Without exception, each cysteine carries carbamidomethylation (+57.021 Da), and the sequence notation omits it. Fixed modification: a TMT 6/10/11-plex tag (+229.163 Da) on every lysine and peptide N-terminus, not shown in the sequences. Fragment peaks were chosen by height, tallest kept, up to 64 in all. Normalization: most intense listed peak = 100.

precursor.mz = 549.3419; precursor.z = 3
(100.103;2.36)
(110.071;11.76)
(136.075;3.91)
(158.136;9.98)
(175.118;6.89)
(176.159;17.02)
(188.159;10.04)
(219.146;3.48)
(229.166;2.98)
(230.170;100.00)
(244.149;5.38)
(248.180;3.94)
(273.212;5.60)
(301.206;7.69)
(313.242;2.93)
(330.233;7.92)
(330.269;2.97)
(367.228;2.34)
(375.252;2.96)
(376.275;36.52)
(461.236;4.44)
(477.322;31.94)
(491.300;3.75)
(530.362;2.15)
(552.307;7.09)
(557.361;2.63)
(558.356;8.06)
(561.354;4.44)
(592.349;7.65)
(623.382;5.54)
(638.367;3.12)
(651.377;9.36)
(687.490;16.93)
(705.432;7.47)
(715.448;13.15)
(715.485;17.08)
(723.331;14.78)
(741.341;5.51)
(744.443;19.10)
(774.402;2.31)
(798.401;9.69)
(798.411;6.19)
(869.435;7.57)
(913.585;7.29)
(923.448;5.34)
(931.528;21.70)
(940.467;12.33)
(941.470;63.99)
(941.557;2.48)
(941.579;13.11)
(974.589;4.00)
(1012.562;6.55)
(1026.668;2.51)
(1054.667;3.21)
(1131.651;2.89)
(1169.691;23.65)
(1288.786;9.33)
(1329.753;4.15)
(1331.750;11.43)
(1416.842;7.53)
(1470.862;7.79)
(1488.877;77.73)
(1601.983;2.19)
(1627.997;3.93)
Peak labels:
mz,ion
376.275,y1+
477.322,y2+
592.349,y3+
705.432,y4+
931.528,y6+
1288.786,y7+
715.485,b2+
941.579,b4+
1054.667,b5+
1169.691,b6+
330.233,a1+
687.490,a2+
913.585,a4+
1026.668,a5+
230.170,tag ion
Peptide candidates:
1. QKPELDTK [high, 99%]
Chemical formula: C65[13C]12H131N14[15N]3O21; Backbone bonds with an ion: 6 of 7; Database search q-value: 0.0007; Order not fixed by the main ion series: P3-E4

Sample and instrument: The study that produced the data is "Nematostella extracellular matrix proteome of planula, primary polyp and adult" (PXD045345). Origin (species): Nematostella vectensis. The proteins had been digested by trypsin. These spectra were measured on Q Exactive.